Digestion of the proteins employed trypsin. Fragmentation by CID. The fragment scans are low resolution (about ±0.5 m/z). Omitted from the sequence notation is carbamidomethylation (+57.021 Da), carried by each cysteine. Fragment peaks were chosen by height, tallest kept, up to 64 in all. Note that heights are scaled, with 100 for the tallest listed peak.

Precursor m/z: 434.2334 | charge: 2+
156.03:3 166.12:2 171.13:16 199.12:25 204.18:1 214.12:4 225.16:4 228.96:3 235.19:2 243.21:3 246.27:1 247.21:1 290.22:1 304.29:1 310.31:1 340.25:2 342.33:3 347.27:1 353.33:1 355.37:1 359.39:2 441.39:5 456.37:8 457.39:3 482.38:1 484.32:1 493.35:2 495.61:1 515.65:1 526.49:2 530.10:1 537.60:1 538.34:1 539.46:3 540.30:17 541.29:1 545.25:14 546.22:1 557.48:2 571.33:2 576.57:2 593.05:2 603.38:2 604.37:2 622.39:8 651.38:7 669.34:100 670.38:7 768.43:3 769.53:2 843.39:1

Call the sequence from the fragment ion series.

The neutral mass calculated from the precursor m/z 434.2334 and charge 2+ is 866.452 Da.

y fragments, read from the C-terminus, starting with one water and one proton (19.018):
y1 156.03: +137.01 = H
y2 243.21: +87.18 = S
y? 540.30: +297.09 = a gap that could be C(+57.02) + H
y? 669.34: +129.04 = E
y? 768.43: +99.09 = V
From the last y ion up to MH+: 99.03 = V

b series from the N-terminal end, starting value H+ (1.007):
b2 199.12: +198.11 = a gap that could be P + T, or V + V
b4 441.39: +242.27 = a gap that could be E + L/I, or K/Q + N

The complement of y 540.30 lies 113.22 from b 441.39: L/I
The complement of y 243.21 lies 183.87 from b 441.39: a gap that could be A + L/I, or P + S

Partial sequence: VVEL[183.87 Da]SH. L stands for leucine or isoleucine, which have the same mass.

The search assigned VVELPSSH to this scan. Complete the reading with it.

183.87: PS, 184.085 by calculation
The peptide's calculated mass is 866.450 Da.

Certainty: secure
Peak annotations:
y1	156.03
y2	243.21
y4^2+	214.12
y5	540.30
y6	669.34
y7	768.43
b2	199.12
b4	441.39
y2-18	225.16
y6-18	651.38
a2	171.13
y5 13C	541.29
y6 13C	670.38
y7 13C	769.53